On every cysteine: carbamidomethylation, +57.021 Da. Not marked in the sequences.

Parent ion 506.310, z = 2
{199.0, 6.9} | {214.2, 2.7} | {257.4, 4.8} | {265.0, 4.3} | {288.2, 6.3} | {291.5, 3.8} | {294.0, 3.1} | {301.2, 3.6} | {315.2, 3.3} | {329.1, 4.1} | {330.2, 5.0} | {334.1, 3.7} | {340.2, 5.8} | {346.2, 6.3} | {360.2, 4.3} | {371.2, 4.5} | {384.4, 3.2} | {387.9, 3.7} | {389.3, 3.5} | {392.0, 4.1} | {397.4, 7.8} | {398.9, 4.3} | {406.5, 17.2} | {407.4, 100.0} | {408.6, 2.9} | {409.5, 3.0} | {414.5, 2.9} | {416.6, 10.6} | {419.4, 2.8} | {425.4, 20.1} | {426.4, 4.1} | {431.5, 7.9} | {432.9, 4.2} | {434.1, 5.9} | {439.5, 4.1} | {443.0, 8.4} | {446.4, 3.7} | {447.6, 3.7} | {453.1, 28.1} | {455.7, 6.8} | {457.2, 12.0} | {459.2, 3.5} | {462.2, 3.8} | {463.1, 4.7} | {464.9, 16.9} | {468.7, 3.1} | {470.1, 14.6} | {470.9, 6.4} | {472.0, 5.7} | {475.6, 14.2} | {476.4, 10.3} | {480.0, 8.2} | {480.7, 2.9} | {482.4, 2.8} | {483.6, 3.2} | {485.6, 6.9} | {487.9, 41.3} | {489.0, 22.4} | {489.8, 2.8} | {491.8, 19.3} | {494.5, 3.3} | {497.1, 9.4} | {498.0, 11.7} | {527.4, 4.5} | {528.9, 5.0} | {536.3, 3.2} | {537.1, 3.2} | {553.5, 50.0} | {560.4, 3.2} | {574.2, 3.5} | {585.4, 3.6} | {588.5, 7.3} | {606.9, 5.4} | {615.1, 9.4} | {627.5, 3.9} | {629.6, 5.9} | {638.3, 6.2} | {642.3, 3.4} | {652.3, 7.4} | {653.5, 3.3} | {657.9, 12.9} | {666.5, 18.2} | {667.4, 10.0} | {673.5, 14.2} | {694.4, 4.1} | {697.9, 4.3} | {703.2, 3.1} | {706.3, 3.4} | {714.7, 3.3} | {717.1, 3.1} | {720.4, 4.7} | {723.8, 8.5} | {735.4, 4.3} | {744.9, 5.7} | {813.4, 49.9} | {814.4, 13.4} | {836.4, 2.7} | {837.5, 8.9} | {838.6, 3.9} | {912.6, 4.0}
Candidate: VVFLQHLR - 99%
PTMs: none; Elemental formula: C48H78N14O10; Protein match: Prolyl endopeptidase (Tb10.6k15.2520, Q38AG2); Residues: 484-491; Species: Trypanosoma brucei
Ions assigned: y6++ or y3-H2O (407.4), y4 (553.5), y6 (813.4), y3 (425.4), y5 (666.5), y6 M+1 (814.4), y7++ (457.2), y5 M+1 (667.4), b7 (837.5), y2 (288.2), b3 (346.2), y3 M+1 (426.4), y7 (912.6), b7 M+1 (838.6)

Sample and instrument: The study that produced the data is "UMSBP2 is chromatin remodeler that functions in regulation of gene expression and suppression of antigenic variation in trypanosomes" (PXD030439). Species of origin: Trypanosoma brucei. Sample details: material: cell lysate; treatment: affinity pull-down with TbUMSBP2 bait; extract: high-salt eluate, SDS-PAGE gel band, tryptic digest. Proteolysis was carried out with trypsin. Mass spectrometer LTQ Orbitrap, fragmentation CID. Fragment tolerance: 0.5 m/z.